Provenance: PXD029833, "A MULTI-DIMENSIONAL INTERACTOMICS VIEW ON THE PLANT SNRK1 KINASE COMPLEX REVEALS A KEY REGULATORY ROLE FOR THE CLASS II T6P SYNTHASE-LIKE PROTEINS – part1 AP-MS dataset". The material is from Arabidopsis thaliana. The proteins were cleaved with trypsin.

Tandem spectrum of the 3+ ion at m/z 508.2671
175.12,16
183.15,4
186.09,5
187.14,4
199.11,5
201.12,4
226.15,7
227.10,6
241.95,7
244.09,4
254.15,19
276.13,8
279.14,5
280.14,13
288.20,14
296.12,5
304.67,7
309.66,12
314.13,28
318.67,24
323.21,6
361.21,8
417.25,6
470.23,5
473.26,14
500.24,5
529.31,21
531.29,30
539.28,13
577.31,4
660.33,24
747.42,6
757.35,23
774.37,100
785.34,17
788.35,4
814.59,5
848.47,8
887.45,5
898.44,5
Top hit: PKPESPINENEIR - 0.99
Elemental formula: C65H107N19O23; Bond coverage: 10 of 12; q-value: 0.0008; Order not fixed by the main ion series: P1-K2, E4-S5
Ion assignments: 175.12: y1, 199.11: int PE-CO, 226.15: b2, 227.10: int PE, 244.09: int NE, 288.20: y2, 296.12: int PES-H2O, 309.66: b6-H2O++, 314.13: int PES, 318.67: b6++, 323.21: b3, 417.25: y3, 531.29: y4, 539.28: b5, 660.33: y5, 757.35: y6-NH3, 774.37: y6, 887.45: y7